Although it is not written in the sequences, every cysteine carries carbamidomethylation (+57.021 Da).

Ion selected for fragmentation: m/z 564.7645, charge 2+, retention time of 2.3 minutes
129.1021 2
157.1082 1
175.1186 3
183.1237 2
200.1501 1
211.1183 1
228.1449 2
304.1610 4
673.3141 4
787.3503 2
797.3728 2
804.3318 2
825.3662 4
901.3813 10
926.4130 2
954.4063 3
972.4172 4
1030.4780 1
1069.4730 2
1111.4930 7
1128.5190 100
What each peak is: y1 = 175.12, y2 = 304.16, y7 = 804.33, y8 = 901.38, y9 = 972.42, b2 = 228.14, b8 = 825.37, b9 = 954.41, y1-H2O = 157.11, b2-NH3 = 211.12, a2 = 200.15, a8 = 797.37, a9 = 926.41, parent = 1128.52
Top candidate: RAPPGGCEER
Chance of being right: 0.99
Not ruled out: none
Modifications: only the fixed ones | Chemical formula: C44H73N17O16S | Monoisotopic mass: 1127.5142 Da | Mass error: +0.2 ppm | Explained intensity: 88% | Backbone bonds with an ion: 5 of 9 | Neutral mass: 1127.514 Da | Order not fixed by the main ion series: P4-E8

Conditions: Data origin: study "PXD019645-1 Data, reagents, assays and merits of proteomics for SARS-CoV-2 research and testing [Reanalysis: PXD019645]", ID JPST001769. Enzyme: trypsin. Acquisition instrument: Orbitrap Fusion Lumos.